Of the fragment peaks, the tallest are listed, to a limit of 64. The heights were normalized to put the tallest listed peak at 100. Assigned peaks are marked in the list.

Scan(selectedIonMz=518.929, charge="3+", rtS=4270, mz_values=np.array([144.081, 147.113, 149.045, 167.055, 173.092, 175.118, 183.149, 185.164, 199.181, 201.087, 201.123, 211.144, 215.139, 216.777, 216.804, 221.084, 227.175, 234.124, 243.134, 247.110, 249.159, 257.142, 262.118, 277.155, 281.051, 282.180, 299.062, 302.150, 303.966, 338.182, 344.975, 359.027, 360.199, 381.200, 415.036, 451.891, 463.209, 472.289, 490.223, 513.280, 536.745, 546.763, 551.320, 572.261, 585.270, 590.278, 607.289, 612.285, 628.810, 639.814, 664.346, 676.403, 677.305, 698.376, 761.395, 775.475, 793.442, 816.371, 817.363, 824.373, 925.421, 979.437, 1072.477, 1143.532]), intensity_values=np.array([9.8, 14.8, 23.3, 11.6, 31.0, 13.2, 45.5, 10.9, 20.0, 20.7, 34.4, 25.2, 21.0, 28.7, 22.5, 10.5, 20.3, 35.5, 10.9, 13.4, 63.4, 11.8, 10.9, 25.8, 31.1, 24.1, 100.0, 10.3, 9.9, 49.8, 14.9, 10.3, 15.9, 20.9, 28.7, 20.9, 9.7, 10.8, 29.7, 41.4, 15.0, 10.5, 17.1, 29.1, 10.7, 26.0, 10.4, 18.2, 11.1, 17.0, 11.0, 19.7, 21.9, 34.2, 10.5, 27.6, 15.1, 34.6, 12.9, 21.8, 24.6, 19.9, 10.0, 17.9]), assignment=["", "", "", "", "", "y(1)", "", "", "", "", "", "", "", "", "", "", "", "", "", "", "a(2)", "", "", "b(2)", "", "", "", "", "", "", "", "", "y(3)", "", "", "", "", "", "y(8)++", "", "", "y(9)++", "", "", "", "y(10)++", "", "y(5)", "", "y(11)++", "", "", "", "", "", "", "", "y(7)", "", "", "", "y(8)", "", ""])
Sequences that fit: {"YLVSLYGFHDGQR": 0.99}
Modifications: none | Chemical formula: C72H103N19O20 | Share of listed intensity explained: 19% | Measured neutral mass: 1553.765 Da

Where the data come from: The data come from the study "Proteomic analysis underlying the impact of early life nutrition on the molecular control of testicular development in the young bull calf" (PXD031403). Sampled organism(s): Bos taurus. Holstein bull calves were fed a high or moderate plane of nutrition for the first 12 weeks of life. Testes parenchyma proteomes were compared to see how early life nutrition affects testicular development. Digested with trypsin. Spectra were acquired by HCD fragmentation; the instrument was Q Exactive.